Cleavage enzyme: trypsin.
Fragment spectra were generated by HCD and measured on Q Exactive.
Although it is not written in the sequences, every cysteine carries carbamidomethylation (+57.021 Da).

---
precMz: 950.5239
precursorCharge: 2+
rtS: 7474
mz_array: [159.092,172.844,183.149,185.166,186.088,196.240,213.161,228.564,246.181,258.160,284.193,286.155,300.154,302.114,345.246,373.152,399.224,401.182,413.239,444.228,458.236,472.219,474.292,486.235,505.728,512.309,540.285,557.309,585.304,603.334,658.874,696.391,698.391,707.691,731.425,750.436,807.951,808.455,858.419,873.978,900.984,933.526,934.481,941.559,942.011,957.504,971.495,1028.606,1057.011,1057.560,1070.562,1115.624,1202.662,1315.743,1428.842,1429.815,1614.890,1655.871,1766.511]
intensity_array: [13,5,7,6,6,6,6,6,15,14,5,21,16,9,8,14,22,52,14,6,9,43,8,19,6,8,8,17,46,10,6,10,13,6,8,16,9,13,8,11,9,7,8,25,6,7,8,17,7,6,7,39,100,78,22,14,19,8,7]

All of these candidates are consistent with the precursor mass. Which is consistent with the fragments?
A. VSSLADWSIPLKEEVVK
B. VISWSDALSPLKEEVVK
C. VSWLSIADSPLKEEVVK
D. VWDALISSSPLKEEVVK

VWDALISSSPLKEEVVK (D). b and y ions matched to peaks: 7 for A, 9 for B, 8 for C and 20 for D.

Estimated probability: 0.99
Annotated peaks: {"159.092": "Imm-W", "246.181": "y2", "258.160": "a2", "286.155": "b2", "300.154": "int. DAL", "302.114": "int. WD", "345.246": "y3", "373.152": "int. WDA", "401.182": "b3", "413.239": "int. DALI", "472.219": "b4", "474.292": "y4", "486.235": "int. WDAL", "557.309": "a5", "585.304": "b5", "603.334": "y5", "696.391": "int. PLKEEV", "698.391": "b6", "731.425": "y6", "750.436": "y14²⁺", "807.951": "y15²⁺", "808.455": "y15²⁺ M+1", "900.984": "y16²⁺", "941.559": "y8", "942.011": "prec-NH3²⁺", "1028.606": "y9", "1115.624": "y10", "1202.662": "y11", "1315.743": "y12", "1428.842": "y13", "1614.890": "y15"}